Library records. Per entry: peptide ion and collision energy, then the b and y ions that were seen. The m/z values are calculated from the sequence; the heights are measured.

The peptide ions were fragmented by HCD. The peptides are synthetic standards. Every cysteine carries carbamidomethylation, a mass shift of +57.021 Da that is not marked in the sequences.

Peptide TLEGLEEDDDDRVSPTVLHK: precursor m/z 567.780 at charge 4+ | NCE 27
147.113 16 y(1)
215.139 73 b(2)
284.172 6 y(2)
344.182 11 b(3)
347.716 16 y(6) 2+
391.232 7 y(7) 2+
397.256 8 y(3)
401.203 10 b(4)
461.241 6 y(12) 3+
499.583 5 y(13) 3+
514.287 15 b(5)
576.330 22 y(10) 2+
585.611 8 y(15) 3+
597.372 6 y(5)
623.306 16 y(16) 3+
633.844 17 y(11) 2+
643.330 10 b(6)
685.327 26 y(18) 3+
691.357 42 y(12) 2+
694.425 22 y(6)
723.022 8 y(19) 3+
748.871 78 y(13) 2+
781.457 6 y(7)
813.392 100 y(14) 2+
877.913 56 y(15) 2+
962.966 6 y(17) 2+

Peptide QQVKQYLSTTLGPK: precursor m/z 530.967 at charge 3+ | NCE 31
147.113 2 y(1)
244.166 12 y(2)
257.124 4 b(2)
301.187 18 y(3)
352.203 1 y(7) 2+
356.193 1 b(3)
388.208 1 b(6) 2+
414.271 8 y(4)
484.288 2 b(4)
515.319 13 y(5)
612.346 2 b(5)
616.366 21 y(6)
618.353 7 y(11) 2+
667.888 3 y(12) 2+
703.398 100 y(7)
722.893 1 b(13) 2+
775.410 3 b(6)
816.483 20 y(8)
979.546 10 y(9)
1107.604 4 y(10)

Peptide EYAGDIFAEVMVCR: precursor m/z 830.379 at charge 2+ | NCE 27
175.119 7 y(1)
293.113 12 b(2)
335.150 13 y(2)
364.150 3 b(3)
434.218 14 y(3)
536.199 9 b(5)
565.258 26 y(4)
649.283 12 b(6)
664.327 23 y(5)
684.326 2 y(12) 2+
793.370 32 y(6)
796.351 6 b(7)
864.407 59 y(7)
867.388 4 b(8)
996.431 3 b(9)
1011.475 100 y(8)
1124.559 18 y(9)
1239.586 10 y(10)
1296.608 22 y(11)
1367.645 15 y(12)

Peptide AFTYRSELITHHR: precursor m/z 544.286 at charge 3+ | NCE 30
175.119 17 y(1)
219.113 12 b(2)
225.122 8 y(3) 2+
275.646 13 y(4) 2+
312.178 12 y(2)
320.160 1 b(3)
320.166 1 b(5) 2+
332.188 6 y(5) 2+
388.730 3 y(6) 2+
428.203 2 b(7) 2+
449.237 19 y(3)
484.745 1 b(8) 2+
550.284 44 y(4)
574.818 3 y(9) 2+
591.811 2 b(10) 2+
639.325 2 b(5)
656.349 18 y(10) 2+
660.341 1 b(11) 2+
663.369 12 y(5)
706.873 100 y(11) 2+
728.870 2 b(12) 2+
776.453 3 y(6)
780.408 18 y(12) 2+
855.400 17 b(7)
968.484 20 b(8)
992.527 2 y(8)
1081.568 5 b(9)
1182.615 3 b(10)
1319.674 1 b(11)

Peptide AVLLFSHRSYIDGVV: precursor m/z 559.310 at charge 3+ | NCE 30
118.086 46 y(1)
171.113 9 b(2)
217.155 2 y(2)
284.197 17 b(3)
397.281 5 b(4)
462.774 1 b(8) 2+
506.290 6 b(9) 2+
587.822 16 b(10) 2+
644.364 7 b(11) 2+
701.878 18 b(12) 2+
730.388 100 b(13) 2+
753.409 2 y(13) 2+
779.922 13 b(14) 2+
924.541 1 b(8)
1174.637 1 b(10)
1459.769 3 b(13)

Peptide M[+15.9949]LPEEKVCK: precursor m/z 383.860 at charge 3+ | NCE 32
147.113 36 y(1)
203.610 3 y(3) 2+
261.127 5 b(2)
267.657 6 y(4) 2+
307.143 100 y(2)
332.178 8 y(5) 2+
358.180 4 b(3)
396.700 3 y(6) 2+
406.212 66 y(3)
445.226 80 y(7) 2+
534.307 17 y(4)
663.349 28 y(5)
792.392 30 y(6)
889.445 2 y(7)

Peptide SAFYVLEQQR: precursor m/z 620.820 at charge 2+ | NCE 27
159.076 25 b(2)
175.119 44 y(1)
303.178 13 y(2)
306.145 48 b(3)
431.236 22 y(3)
469.208 29 b(4)
541.785 14 y(8) 2+
560.279 60 y(4)
568.277 14 b(5)
673.363 100 y(5)
772.431 72 y(6)
935.495 36 y(7)

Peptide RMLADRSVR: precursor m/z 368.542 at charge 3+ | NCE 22
175.119 22 y(1)
201.120 2 b(3) 2+
236.639 3 b(4) 2+
259.164 100 y(4) 2+
274.187 4 y(2)
288.149 5 b(2)
316.677 3 y(5) 2+
361.219 19 y(3)
372.203 17 b(6) 2+
401.233 19 b(3)
408.738 11 y(7) 2+
415.719 6 b(7) 2+
465.253 31 b(8) 2+
472.270 8 b(4)
474.258 45 y(8) 2+
587.297 48 b(5)

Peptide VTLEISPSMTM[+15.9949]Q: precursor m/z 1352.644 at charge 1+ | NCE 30
147.076 2 y(1)
201.123 3 b(2)
294.112 22 y(2)
314.207 2 b(3)
395.159 24 y(3)
443.250 20 b(4)
526.200 9 y(4)
556.334 5 b(5)
613.232 3 y(5)
643.366 6 b(6)
710.285 100 y(6)
740.419 2 b(7)
797.317 31 y(7)
910.401 3 y(8)

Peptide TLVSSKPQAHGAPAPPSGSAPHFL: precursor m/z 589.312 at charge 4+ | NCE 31
215.139 32 b(2)
257.145 1 y(4) 2+
279.170 5 y(2)
314.207 8 b(3)
393.216 1 b(12) 3+
401.239 1 b(4)
416.229 4 y(3)
456.732 4 y(9) 2+
481.597 1 b(15) 3+
488.271 1 b(5)
505.256 19 y(16) 3+
505.259 19 y(10) 2+
513.282 19 y(4)
525.291 3 b(10) 2+
553.801 8 b(11) 2+
584.319 3 y(5)
589.320 39 b(12) 2+
616.366 1 b(6)
637.846 5 b(13) 2+
671.351 4 y(6)
673.365 100 b(14) 2+
721.891 1 b(15) 2+
728.373 8 y(7)
815.405 13 y(8)
842.444 1 b(18) 2+
912.457 24 y(9)
1009.510 2 y(10)
1049.574 2 b(10)
1177.600 1 y(12)
1177.632 1 b(12)
1345.722 1 b(14)

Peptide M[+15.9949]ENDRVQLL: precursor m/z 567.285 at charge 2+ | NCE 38
132.102 49 y(1)
245.186 38 y(2)
277.085 21 b(2)
331.632 14 b(5) 2+
381.166 14 b(6) 2+
391.128 6 b(3)
445.195 11 b(7) 2+
506.155 4 b(4)
628.414 30 y(5)
662.256 51 b(5)
743.441 39 y(6)
761.325 53 b(6)
857.484 100 y(7)
889.383 82 b(7)
986.527 42 y(8)
1002.467 9 b(8)

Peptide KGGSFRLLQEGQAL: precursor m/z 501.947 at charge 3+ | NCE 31
132.102 89 y(1)
186.124 5 b(2)
203.139 53 y(2)
430.261 11 b(8) 2+
494.290 27 b(9) 2+
558.812 37 b(10) 2+
587.322 52 b(11) 2+
587.833 33 y(10) 2+
631.349 5 y(11) 2+
633.347 3 b(6)
645.320 4 y(6)
651.352 100 b(12) 2+
686.870 36 b(13) 2+
688.370 7 y(13) 2+
746.431 4 b(7)
859.515 7 b(8)
987.573 5 b(9)

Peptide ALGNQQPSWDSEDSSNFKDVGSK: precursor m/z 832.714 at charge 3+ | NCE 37
147.113 37 y(1)
185.128 68 b(2)
234.145 28 y(2)
242.150 20 b(3)
291.166 97 y(3)
356.193 34 b(4)
390.235 100 y(4)
484.251 35 b(5)
491.254 6 y(9) 2+
505.262 71 y(5)
534.770 8 y(10) 2+
592.283 15 y(11) 2+
612.310 12 b(6)
633.357 52 y(6)
700.320 14 y(13) 2+
757.834 19 y(14) 2+
780.425 27 y(7)
850.874 7 y(15) 2+
942.916 40 y(17) 2+
981.500 26 y(9)
1068.532 47 y(10)
1183.559 38 y(11)
1184.533 23 b(11)
1312.602 18 y(12)
1399.634 35 y(13)
1514.661 24 y(14)
1515.635 15 b(14)
1700.740 7 y(15)
1787.772 5 y(16)

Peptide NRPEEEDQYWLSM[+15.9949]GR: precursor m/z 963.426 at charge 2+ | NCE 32
175.119 14 y(1)
232.140 11 y(2)
271.151 55 b(2)
497.247 16 b(4)
626.289 17 b(5)
765.371 12 y(6)
828.354 10 y(13) 2+
870.359 100 b(7)
998.417 15 b(8)
1056.493 31 y(8)
1161.481 17 b(9)
1347.560 20 b(10)
1429.605 9 y(11)
1460.644 13 b(11)